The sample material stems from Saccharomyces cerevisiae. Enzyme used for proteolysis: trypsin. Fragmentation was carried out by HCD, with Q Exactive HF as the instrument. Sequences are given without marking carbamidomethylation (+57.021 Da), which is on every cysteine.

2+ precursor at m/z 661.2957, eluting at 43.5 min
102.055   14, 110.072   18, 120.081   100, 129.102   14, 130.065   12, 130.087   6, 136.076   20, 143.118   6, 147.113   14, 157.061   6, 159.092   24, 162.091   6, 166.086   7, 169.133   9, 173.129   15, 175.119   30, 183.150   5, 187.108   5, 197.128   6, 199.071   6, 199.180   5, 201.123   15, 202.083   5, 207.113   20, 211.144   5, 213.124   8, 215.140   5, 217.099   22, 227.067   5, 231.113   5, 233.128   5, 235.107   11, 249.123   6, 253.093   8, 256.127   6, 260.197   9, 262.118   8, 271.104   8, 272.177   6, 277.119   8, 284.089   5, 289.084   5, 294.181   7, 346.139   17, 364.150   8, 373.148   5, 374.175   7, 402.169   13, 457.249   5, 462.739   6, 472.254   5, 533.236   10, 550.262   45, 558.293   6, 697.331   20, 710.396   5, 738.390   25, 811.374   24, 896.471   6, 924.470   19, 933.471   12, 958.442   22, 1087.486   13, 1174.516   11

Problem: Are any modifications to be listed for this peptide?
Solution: No, there is none to report.

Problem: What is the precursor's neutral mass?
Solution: A neutral mass of 1320.577 Da follows from (m/z − 1.00728) × 2.

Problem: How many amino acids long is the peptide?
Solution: Peptide length = 10 residues.

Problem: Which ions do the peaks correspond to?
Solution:
175.119	y1 +R
550.262	y4 +PYD
697.331	y5 +F
811.374	y6 +N
958.442	y7 +F
1087.486	y8 +E
1174.516	y9 +S
235.107	b2 +FS
364.150	b3 +E
533.236	y4-NH3
217.099	b2-H2O
346.139	b3-H2O
207.113	a2
249.123	EF-CO internal
262.118	FN internal
277.119	EF internal
102.055	E immonium
120.081	F immonium
136.076	Y immonium

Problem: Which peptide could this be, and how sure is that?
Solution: FSEFNFPYDR
Certainty: 0.99

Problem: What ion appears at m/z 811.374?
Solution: Assignment for m/z 811.374: y6, i.e. the last 6 residues (NFPYDR), charge 1+.

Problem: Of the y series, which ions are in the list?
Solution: y1, y4, y5, y6, y7, y8 and y9.